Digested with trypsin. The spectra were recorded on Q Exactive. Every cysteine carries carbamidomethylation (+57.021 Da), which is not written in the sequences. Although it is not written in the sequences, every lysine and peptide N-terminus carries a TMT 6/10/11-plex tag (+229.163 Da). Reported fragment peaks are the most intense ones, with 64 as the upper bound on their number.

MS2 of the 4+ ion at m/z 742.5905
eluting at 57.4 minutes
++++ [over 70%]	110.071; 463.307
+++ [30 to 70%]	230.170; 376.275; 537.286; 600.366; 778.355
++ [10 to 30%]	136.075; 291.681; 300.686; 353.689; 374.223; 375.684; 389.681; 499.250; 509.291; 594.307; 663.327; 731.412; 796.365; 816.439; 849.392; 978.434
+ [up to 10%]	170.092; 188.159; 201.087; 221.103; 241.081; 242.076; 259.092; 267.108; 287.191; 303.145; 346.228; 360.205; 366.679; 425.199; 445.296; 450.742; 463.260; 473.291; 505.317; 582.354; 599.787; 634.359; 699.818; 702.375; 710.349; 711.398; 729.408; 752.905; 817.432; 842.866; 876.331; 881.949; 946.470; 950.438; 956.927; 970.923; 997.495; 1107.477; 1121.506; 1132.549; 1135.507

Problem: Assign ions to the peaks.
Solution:
y1: 376.275
y2: 463.307
y3: 600.366
y3^2: 300.686
y4: 729.408
y5: 816.439
y10^2: 752.905
y11^2: 817.432
y12^2: 881.949
y13^2: 946.470
b1: 287.191
b2: 374.223
b3: 537.286
b4: 594.307
b6: 876.331
y2-H2O: 445.296
y3-H2O: 582.354
y3-H2O^2: 291.681
y4-H2O: 711.398
b5-H3PO4: 663.327
b6-H3PO4: 778.355
b7-H3PO4: 849.392
b8-H3PO4: 978.434
b9-H3PO4: 1107.477
b13-H3PO4^2: 842.866
b15-H3PO4^2: 970.923
b18-H3PO4^2: 1135.507
a2: 346.228
a3: 509.291
int(AE): 201.087
int(EE-H2O): 241.081
int(EE): 259.092
int(EH): 267.108
Imm-H: 110.071
Imm-Y: 136.075
tag ion: 230.170

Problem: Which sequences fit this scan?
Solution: GSYGS[+79.9663]DAEEEEYRQQLSEHSK
Estimated probability: 99%
Could also be: none in contention

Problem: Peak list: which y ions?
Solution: y1, y2, y3, y4, y5, y10, y11, y12 and y13.

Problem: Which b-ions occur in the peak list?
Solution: b1, b2, b3, b4 and b6.